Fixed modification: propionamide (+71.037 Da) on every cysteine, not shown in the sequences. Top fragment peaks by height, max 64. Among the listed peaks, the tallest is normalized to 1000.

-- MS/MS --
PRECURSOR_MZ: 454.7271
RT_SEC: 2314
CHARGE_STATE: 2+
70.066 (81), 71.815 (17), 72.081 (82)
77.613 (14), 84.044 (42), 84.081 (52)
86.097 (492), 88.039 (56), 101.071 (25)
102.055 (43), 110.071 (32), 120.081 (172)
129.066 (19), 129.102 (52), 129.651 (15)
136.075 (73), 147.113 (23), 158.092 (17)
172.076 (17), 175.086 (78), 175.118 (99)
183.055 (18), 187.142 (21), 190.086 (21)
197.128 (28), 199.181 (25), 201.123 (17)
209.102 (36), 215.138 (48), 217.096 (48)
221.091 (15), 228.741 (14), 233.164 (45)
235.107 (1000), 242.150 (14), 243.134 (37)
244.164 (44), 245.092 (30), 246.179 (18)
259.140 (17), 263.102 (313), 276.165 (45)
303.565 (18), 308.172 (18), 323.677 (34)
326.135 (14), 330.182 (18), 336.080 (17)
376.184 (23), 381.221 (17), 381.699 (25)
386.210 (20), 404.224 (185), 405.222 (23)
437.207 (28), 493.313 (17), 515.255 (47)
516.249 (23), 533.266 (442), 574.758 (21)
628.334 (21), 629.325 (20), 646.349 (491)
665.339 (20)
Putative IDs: {"DFLEQTR": 0.99}
Formula: C39H61N11O14 | Precursor mass error: -0.3 ppm | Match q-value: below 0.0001 | Precursor neutral mass: 907.440 Da
Peak assignments:
175.118  y(1) +R
276.165  y(2) +T
404.224  y(3) +Q
533.266  y(4) +E
646.349  y(5) +L
323.677  y(5)^2+
263.102  b(2) +DF
376.184  b(3) +L
158.092  y(1)-NH3
259.140  y(2)-NH3
386.210  y(3)-H2O
515.255  y(4)-H2O
628.334  y(5)-H2O
629.325  y(5)-NH3
245.092  b(2)-H2O
88.039  a(1)
235.107  a(2)
215.138  internal LE-CO
243.134  internal LE
84.044  Imm-E-H2O
86.097  Imm-L/I
101.071  Imm-Q
102.055  Imm-E
120.081  Imm-F

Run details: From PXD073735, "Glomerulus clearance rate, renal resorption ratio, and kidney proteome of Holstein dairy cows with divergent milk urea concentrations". The sample comes from Bos taurus. Recorded for this sample: strain: German Holstein; material: kidney cortex and medulla; medium: total mixed ration, 15% crude protein. Enzyme: trypsin. These spectra were measured on Q Exactive HF.